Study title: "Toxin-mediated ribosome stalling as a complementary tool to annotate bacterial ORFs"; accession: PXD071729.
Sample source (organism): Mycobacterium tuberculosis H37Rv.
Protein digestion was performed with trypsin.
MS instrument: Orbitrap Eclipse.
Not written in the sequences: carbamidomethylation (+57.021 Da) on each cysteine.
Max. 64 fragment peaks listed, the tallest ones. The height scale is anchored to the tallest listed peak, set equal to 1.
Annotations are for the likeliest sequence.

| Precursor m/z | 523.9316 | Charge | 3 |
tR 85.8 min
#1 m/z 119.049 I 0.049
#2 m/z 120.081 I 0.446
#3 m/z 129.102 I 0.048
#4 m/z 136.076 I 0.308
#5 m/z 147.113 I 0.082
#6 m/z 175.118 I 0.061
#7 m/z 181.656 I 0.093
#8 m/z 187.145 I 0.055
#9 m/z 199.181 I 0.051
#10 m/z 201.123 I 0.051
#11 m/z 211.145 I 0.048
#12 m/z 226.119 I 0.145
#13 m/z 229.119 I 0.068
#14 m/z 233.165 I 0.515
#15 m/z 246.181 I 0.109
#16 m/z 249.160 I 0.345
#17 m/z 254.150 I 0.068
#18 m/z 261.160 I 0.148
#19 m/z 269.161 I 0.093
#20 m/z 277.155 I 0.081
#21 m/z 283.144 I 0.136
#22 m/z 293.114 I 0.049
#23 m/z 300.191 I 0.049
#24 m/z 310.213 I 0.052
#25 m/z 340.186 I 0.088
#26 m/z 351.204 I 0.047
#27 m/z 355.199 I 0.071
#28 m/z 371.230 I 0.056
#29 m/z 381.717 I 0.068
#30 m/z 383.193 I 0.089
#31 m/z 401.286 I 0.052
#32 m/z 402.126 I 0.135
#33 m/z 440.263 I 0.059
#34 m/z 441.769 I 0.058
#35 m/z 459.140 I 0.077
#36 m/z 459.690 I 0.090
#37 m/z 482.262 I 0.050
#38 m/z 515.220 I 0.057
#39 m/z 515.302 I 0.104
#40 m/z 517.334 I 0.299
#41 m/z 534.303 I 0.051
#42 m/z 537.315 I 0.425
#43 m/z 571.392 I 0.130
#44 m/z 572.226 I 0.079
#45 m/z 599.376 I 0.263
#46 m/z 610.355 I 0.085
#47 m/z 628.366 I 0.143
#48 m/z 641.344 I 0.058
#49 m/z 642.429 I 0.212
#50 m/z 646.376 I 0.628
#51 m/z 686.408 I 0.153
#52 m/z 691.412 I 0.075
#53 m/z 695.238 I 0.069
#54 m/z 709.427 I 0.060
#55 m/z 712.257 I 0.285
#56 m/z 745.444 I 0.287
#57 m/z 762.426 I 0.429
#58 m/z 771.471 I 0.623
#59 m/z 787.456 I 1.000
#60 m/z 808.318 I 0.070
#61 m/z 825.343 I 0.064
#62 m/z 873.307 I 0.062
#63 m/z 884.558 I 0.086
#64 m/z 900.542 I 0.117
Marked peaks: y1 147.113, y2 246.181, y5 517.334, y6 646.376, y7 745.444, b6 712.257, b7 825.343, y1-H2O 129.102, y6-H2O 628.366, b7-NH3 808.318, a2 283.144, int. GTIV 371.230, int. NDGD 402.126, imm(F) 120.081, imm(Y) 136.076
Plausible peptides: {"YFNDGDIVEGTIVK": "strong"}
Elemental formula: C71H108N16O24 | Calculated monoisotopic mass: 1568.7722 Da | Bonds covered: 6 of 13 | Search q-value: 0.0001 | Residues the ladder does not order: Y1-D6, G10-I12
Another precursor seems to contribute: FLTSPIEIK, 2+, precursor 524.31. Ions: b2 261.160, y5 599.376, y6 686.408, y7 787.456, y8 900.542